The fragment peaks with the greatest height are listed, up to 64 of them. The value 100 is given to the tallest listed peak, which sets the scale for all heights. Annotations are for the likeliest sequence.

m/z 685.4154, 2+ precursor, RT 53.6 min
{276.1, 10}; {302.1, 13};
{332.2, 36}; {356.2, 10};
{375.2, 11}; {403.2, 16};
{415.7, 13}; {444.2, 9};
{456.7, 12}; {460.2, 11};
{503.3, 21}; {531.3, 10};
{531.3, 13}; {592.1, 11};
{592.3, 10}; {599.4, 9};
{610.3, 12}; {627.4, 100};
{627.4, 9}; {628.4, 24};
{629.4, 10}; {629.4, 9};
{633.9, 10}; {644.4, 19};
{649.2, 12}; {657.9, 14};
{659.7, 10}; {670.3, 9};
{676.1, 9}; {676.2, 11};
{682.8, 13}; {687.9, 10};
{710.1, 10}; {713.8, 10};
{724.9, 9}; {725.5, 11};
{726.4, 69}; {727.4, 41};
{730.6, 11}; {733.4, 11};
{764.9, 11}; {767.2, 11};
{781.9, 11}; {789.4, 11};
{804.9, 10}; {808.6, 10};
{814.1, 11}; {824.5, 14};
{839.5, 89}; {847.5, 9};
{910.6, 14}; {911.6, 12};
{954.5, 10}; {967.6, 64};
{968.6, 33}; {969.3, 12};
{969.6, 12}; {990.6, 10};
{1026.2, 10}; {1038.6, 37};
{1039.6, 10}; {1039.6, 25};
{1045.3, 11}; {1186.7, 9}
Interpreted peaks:
ion	m/z
y5	627.4
y6 +V	726.4
y7 +L	839.5
y8 +A	910.6
y9 +G	967.6
y10 +A	1038.6
b3 +LAF	332.2
b4 +A	403.2
b5 +G	460.2
b6 +A	531.3
b7 +L	644.4
y5-NH3	610.3
a4	375.2
y6 isotope	727.4
y9 isotope	968.6
y10 isotope	1039.6
Suggested sequence: LAFAGALVPELLR
How sure: 99%
Modifications: none
Molecular formula: C65H108N16O16
Monoisotopic mass: 1368.8129 Da
Cleavages seen: 6 of 12
Protein: Chloroplast light-harvesting complex I protein (Lhca9, A8HPE0)
Measured neutral mass: 1368.816 Da
Order not shown by the fragments: L1-F3, P9-R13

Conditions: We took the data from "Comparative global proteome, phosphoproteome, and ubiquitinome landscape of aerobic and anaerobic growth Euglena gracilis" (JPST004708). Sample species: Euglena gracilis. Experimental condition: strain: NIES-48; material: cells; treatment: anaerobic (sealed, dark, no shaking, 2 days); medium: nitrogen-free modified Cramer-Myers medium pH 3.5; extract: K-epsilon-GG ubiquitin remnant peptide enrichment; method: timsTOF HT, 60 min gradient, DDA. Protein cleavage by trypsin. Fragments were measured at unit resolution, so match them within 0.5 m/z.